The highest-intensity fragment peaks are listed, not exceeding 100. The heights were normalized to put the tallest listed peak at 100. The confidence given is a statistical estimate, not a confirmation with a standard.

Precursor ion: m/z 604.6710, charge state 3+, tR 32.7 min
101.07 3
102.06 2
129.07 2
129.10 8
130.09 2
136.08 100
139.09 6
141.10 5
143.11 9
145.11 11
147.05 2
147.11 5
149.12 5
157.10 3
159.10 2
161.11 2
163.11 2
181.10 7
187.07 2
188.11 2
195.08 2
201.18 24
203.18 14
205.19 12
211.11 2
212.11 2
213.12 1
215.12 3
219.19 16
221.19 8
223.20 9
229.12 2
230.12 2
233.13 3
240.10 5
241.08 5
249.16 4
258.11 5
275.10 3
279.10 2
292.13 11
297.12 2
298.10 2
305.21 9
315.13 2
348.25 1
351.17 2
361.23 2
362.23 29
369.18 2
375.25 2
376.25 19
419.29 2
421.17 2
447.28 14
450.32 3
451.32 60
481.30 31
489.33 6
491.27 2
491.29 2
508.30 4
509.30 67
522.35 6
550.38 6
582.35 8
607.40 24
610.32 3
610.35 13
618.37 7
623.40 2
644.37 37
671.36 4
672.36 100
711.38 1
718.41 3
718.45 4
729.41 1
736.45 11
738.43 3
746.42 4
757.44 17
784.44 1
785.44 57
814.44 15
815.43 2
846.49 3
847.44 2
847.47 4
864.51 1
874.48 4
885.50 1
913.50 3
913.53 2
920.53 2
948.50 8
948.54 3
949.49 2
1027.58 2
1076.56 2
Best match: [iTRAQ8plex]-GFYIYQEGVK[iTRAQ8plex]
Chance of being right: 99%
Lower-ranked matches: none in contention
Modified residues: an iTRAQ 8-plex tag on the N-terminus and an iTRAQ 8-plex tag on K10
Monoisotopic mass: 1811.0079 Da
Intensity explained: 61%
Cleavages seen: 9 of 9
Source protein: enoyl-CoA hydratase (HADHA, A0ABI7XMS2)
Protein's organism: Felis catus
Order not shown by the fragments: none
Fragment matches:
136.08: imm(Y)
240.10: internal QE-H2O
258.11: internal QE
292.13: internal YQ
305.21: intact tag
362.23: b1
421.17: internal YQE
451.32: y1
481.30: a2
491.29: b2-H2O
509.30: b2
550.38: y2
607.40: y3
644.37: a3
672.36: b3
736.45: y4
785.44: b4
846.49: y5-H2O
847.47: y5-NH3
864.51: y5
948.50: b5
1027.58: y6
1076.56: b6

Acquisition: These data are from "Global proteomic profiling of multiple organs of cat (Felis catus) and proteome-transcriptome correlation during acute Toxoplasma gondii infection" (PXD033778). Sample source (organism): Felis catus. Experimental condition: time: 7 days post-infection. Enzymatic digestion was performed using trypsin. Data were collected on TripleTOF 5600.